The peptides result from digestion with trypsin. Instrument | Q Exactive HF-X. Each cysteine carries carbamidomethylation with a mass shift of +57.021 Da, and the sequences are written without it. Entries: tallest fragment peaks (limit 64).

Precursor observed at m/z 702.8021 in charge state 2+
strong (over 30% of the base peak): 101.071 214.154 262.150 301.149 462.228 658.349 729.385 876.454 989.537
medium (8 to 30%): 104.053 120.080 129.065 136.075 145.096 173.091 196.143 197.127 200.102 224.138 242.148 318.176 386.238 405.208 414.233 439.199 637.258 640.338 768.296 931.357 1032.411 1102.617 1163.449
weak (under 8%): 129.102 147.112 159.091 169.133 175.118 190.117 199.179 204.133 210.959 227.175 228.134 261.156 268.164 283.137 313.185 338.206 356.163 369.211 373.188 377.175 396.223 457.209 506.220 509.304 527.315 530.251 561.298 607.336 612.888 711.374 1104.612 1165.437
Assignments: 101.071 (a1), 104.053 (imm. M), 136.075 (imm. Y), 175.118 (y1), 214.154 (a2), 224.138 (b2-H2O), 242.148 (b2), 262.150 (y2), 356.163 (b3-NH3), 373.188 (b3), 377.175 (y3), 457.209 (b4-NH3), 506.220 (y4), 637.258 (y5), 768.296 (y6), 931.357 (y7), 1032.411 (y8), 1163.449 (y9)
Top candidate: QLMTYMMEDSR (0.99)
PTMs: none; Chemical formula: C57H93N15O20S3; Precursor error: +0.9 ppm; Cleavages seen: 9 of 10; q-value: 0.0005; Measured neutral mass: 1403.590 Da; Stretches of unproven order: Q1-L2